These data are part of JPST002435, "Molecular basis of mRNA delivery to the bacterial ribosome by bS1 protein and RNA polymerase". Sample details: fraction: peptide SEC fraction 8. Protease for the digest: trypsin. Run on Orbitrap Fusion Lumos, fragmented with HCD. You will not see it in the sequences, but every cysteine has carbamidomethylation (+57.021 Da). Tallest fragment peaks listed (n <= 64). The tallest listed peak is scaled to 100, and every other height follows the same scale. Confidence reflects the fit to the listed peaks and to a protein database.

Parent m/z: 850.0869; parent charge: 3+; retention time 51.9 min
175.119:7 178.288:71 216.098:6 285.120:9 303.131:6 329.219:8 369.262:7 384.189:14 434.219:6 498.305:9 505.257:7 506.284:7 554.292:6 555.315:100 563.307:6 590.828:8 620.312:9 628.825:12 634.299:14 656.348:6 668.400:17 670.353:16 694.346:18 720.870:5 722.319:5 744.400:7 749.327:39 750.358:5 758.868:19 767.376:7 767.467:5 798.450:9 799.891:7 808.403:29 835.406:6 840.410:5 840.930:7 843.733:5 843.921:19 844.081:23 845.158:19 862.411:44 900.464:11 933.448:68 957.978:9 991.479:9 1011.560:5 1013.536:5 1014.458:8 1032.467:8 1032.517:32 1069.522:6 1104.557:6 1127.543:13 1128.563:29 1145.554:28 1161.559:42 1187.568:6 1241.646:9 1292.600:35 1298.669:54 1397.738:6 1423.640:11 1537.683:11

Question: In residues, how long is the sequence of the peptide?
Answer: 22 residues in total.

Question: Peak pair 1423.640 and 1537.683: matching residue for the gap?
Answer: The spacing of 114.043 matches asparagine (N), whose residue mass is 114.043.

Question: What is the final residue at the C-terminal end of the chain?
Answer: The residue is arginine (R).

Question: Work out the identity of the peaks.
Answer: 175.119 [y1 +R], 434.219 [y3 +CV], 505.257 [y4 +A], 634.299 [y5 +E], 749.327 [y6 +D], 862.411 [y7 +I], 933.448 [y8 +A], 1032.517 [y9 +V], 1161.559 [y10 +E], 1292.600 [y11 +M], 1423.640 [y12 +M], 1537.683 [y13 +N], 369.262 [b3 +RVI], 498.305 [b4 +E], 670.353 [b6 +GD], 798.450 [b7 +K], 1011.560 [b9 +NV], 506.284 [b9++], 563.307 [b10++ +N], 628.825 [b11++ +M], 694.346 [b12++ +M], 758.868 [b13++ +E], 808.403 [b14++ +V], 843.921 [b15++ +A], 900.464 [b16++ +I], 957.978 [b17++ +D], 1187.568 [b21++], 620.312 [b11-NH3++], 750.358 [b13-NH3++], 799.891 [b14-NH3++], 835.406 [b15-NH3++], 844.081 [parent-H2O+++]

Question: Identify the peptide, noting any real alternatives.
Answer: RVIEGDKNVNMMEVAIDEACVR - very strong

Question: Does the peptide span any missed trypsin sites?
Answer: Total missed: 2 (after R1 and K7).

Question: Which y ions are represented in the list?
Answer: y1, y3, y4, y5, y6, y7, y8, y9, y10, y11, y12 and y13.

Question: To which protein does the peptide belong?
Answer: Phosphate-specific transport system accessory protein PhoU (phoU, P0A9K7), residues 53 to 74.

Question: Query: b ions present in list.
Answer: b3, b4, b6, b7, b9, b10, b11, b12, b13, b14, b15, b16, b17 and b21.